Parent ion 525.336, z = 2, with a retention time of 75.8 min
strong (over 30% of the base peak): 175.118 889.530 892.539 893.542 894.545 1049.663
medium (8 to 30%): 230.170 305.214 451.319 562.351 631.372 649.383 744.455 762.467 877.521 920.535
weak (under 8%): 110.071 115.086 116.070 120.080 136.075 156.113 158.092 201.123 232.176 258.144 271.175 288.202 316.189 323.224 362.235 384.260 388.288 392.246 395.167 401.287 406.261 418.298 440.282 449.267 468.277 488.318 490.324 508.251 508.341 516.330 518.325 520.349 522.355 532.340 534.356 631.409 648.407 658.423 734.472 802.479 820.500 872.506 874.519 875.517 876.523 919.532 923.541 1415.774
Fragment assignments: {"175.118": "y1", "288.202": "y2", "401.287": "y3", "488.318": "y4", "658.423": "y6", "392.246": "b1", "449.267": "b2", "562.351": "b3", "649.383": "b4", "762.467": "b5", "158.092": "y1-NH3", "271.175": "y2-NH3", "384.260": "y3-NH3", "631.372": "b4-H2O", "744.455": "b5-H2O", "534.356": "a3", "734.472": "a5", "516.330": "p-H2O++", "1049.663": "p", "258.144": "internal GLS", "305.214": "intact tag"}
Potential peptides: {"[TMTpro]-SGLSLLR": 0.95}
Modifications: a TMTpro tag on the N-terminus
Elemental formula: C40[13C]7H85N11[15N]2O13
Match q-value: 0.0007
Measured neutral mass: 1048.657 Da
Order not shown by the fragments: none

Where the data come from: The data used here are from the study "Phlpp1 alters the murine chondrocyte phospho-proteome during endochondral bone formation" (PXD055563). Species of origin: Mus musculus. Recorded for this sample: material: chondrocytes; extract: total protein (unenriched); fraction: 01. Digestion: trypsin. Measured on Orbitrap Fusion Lumos.